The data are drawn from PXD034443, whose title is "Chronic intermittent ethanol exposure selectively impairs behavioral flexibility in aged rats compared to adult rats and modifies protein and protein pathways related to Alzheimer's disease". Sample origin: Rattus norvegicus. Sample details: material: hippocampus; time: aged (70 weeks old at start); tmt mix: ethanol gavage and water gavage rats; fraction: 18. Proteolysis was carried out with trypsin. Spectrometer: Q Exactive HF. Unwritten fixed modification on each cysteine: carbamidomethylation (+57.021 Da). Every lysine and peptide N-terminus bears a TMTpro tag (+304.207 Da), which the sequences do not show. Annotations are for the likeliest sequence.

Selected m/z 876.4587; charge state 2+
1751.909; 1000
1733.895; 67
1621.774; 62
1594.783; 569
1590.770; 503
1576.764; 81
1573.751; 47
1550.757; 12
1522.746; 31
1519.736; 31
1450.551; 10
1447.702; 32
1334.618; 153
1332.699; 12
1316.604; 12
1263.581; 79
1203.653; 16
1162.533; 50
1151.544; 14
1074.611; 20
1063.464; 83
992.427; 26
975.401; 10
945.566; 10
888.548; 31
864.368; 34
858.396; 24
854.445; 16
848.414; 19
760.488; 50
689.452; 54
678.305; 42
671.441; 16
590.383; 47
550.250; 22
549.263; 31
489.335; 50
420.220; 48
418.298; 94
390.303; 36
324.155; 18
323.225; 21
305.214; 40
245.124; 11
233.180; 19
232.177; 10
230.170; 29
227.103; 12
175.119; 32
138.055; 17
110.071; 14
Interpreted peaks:
175.119 → y1
245.124 → y2-NH3
305.214 → tag ion
390.303 → a1
418.298 → b1
420.220 → y4
489.335 → b2
549.263 → y5
590.383 → b3
671.441 → b4-H2O
678.305 → y6
689.452 → b4
760.488 → b5
864.368 → y8
888.548 → b6
945.566 → b7
975.401 → y9-NH3
992.427 → y9
1063.464 → y10
1074.611 → b8
1162.533 → y11
1203.653 → b9
1263.581 → y12
1316.604 → y13-H2O
1332.699 → b10
1334.618 → y13
1751.909 → prec
ID: LATVAQGEEESASR, probability 99%
Modified residues: only the fixed ones; Elemental formula: C66[13C]7H123N19[15N]2O28; Monoisotopic mass: 1750.9022 Da; Precursor mass error: +0.4 ppm; Bond coverage: 11 of 13; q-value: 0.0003; Protein: GRIP and coiled-coil domain-containing protein 2 (Gcc2, D3ZZL9)